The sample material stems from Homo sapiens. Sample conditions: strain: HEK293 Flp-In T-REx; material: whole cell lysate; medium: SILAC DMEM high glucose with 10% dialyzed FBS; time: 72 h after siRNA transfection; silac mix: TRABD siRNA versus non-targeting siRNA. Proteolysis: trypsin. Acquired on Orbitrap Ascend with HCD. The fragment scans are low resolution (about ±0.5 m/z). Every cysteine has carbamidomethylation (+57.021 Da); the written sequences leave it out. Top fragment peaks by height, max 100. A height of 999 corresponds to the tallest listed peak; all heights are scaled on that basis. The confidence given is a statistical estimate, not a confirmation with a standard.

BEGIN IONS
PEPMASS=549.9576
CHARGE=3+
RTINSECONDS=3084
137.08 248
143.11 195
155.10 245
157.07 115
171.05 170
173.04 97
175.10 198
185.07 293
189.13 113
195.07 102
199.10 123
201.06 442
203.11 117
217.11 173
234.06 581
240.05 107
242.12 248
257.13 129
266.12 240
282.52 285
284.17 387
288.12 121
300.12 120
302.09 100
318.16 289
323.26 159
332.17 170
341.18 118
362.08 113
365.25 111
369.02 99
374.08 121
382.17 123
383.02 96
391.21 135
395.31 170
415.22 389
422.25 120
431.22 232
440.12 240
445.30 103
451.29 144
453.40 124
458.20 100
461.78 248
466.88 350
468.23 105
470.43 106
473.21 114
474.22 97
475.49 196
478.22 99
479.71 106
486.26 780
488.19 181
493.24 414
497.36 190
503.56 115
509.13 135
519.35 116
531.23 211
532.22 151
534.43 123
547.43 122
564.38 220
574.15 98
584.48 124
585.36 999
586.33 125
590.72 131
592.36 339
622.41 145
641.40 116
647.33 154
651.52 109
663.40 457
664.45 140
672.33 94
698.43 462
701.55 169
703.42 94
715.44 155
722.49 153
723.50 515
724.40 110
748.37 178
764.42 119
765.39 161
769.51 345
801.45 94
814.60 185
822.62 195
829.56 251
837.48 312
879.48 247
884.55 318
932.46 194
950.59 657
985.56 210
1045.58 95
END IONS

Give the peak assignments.
mz,ion
585.36,y5
486.26,y4
950.59,b10
698.43,y6
663.40,b7
493.24,b5 or y9++
415.22,y3
284.17,y2
466.88,b10-H2O++
769.51,y7
592.36,b6
884.55,y8
879.48,b9
155.10,y1
564.38,a6
985.56,y9
143.11,a2
664.45,b7 13C
586.33,y5 13C
764.42,b8
365.25,b4

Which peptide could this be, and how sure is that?
* GLGHQVATDALVAMEK(+8) 0.99

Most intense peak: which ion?
mz=585.36; ion=y5; description=the last 5 residues (VAMEK), charge 1+